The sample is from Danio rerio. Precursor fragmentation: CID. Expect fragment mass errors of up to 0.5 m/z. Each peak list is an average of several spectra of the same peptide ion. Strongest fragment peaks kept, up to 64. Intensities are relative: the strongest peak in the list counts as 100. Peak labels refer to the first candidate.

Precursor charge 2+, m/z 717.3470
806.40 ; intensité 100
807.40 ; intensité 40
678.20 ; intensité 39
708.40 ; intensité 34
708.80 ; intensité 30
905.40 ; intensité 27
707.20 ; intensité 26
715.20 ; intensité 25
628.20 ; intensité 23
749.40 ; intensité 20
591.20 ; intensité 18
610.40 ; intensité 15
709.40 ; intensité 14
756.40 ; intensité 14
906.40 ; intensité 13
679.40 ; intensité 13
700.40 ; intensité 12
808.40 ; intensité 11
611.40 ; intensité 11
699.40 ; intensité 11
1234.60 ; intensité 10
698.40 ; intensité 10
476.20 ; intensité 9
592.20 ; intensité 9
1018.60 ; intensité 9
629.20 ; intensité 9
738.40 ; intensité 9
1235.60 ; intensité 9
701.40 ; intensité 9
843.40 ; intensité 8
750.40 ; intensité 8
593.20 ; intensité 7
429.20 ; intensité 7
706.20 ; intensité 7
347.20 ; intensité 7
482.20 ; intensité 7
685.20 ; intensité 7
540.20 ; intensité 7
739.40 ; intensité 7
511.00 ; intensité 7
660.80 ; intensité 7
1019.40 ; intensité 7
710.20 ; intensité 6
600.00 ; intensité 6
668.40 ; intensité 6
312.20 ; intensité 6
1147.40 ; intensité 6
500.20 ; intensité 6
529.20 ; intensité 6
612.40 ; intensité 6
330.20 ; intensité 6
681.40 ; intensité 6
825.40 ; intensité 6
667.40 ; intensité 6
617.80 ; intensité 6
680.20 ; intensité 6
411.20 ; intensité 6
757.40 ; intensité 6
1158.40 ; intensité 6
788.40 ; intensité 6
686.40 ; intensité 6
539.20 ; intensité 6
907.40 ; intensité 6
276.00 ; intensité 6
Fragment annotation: y2 (276.00), y3 (347.20), y4 (476.20), y5 (591.20), y6 (678.20), y7 (749.40), y8 (806.40), y9 (905.40), y10 (1018.60), y11 (1147.40), y12 (1234.60), y12²⁺ (617.80), b5 (529.20), b6 (628.20), b7 (685.20), b8 (756.40), b9 (843.40), b12 (1158.40), y3-NH3 (330.20), y8-H2O (788.40), b6-H2O (610.40), b7-H2O (667.40), b7-NH3 (668.40), b8-H2O (738.40), b9-H2O (825.40), p-H2O²⁺ (708.40), b6+i (629.20), y7+i (750.40), b8+i (757.40), y8+i (807.40), y9+i (906.40), y10+i (1019.40), y12+i (1235.60)
Proposed peptide: AQSELVGASDEATR
Reliability: very high
Other contenders: none
Monoisotopic mass: 1432.6794 Da
Matched intensity: 62%
Bonds covered: 11 of 13
Stretches of unproven order: A1-Q2, T13-R14